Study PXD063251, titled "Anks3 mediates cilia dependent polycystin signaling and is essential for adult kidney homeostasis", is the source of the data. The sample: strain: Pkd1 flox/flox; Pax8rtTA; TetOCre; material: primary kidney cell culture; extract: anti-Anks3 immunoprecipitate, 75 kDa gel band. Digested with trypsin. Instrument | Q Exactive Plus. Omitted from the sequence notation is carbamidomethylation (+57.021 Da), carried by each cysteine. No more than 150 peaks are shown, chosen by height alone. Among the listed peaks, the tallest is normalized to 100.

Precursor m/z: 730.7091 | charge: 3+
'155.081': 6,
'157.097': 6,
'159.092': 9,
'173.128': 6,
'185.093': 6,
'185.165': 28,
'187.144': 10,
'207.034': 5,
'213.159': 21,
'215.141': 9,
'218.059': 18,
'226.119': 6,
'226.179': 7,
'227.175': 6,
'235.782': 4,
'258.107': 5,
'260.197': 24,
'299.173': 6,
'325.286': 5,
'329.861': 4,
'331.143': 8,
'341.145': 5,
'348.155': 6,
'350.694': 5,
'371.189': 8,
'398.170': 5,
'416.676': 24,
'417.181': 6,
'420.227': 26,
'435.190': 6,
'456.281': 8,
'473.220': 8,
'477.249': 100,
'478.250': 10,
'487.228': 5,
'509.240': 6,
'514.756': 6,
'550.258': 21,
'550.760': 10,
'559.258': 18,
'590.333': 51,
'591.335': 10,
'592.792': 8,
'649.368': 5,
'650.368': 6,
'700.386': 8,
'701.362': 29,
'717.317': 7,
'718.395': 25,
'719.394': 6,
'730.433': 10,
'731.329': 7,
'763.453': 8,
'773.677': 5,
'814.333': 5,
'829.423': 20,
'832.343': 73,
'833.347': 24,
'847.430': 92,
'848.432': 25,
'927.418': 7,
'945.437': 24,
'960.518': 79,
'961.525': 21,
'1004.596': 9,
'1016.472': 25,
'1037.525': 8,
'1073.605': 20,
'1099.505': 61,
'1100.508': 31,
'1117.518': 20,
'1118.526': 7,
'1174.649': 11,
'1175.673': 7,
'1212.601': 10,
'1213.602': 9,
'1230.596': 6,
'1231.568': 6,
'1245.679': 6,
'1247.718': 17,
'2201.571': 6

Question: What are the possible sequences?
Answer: SPYSGPQDLATLLEQIGCLK, very high, 99%

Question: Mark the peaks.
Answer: 155.081 (internal-GP) | 157.097 (a2) | 185.093 (b2) | 187.144 (internal-TL-CO) | 215.141 (internal-TL) | 218.059 (internal-GC) | 226.119 (internal-PQ) | 227.175 (internal-LL) | 258.107 (internal-EQ) | 260.197 (y2) | 299.173 (internal-QIG) | 331.143 (internal-IGC) | 341.145 (internal-PQD) | 348.155 (b3) | 371.189 (internal-LEQ) | 398.170 (internal-GPQD) | 420.227 (y3) | 435.190 (b4) | 477.249 (y4) | 478.250 (y4 13C) | 590.333 (y5) | 591.335 (y5 13C) | 701.362 (y6-NH3) | 717.317 (b7) | 718.395 (y6) | 719.394 (y6 13C) | 814.333 (b8-H2O) | 829.423 (y7-H2O) | 832.343 (b8) | 833.347 (b8 13C) | 847.430 (y7) | 848.432 (y7 13C) | 927.418 (b9-H2O) | 945.437 (b9) | 960.518 (y8) | 961.525 (y8 13C) | 1016.472 (b10) | 1073.605 (y9) | 1099.505 (b11-H2O) | 1100.508 (b11-H2O 13C) | 1117.518 (b11) | 1118.526 (b11 13C) | 1174.649 (y10) | 1212.601 (b12-H2O) | 1213.602 (b12-H2O 13C) | 1230.596 (b12) | 1245.679 (y11)

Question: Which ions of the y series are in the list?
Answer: y2, y3, y4, y5, y6, y7, y8, y9, y10 and y11.

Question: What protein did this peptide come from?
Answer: Ankyrin repeat and SAM domain-containing protein 3 (Anks3, Q9CZK6), residues 421 to 440.

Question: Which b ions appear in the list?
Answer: b2, b3, b4, b7, b8, b9, b10, b11 and b12.

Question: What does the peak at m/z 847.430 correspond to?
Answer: The ion y7 accounts for m/z 847.430: the last 7 residues (EQIGCLK), charge 1+.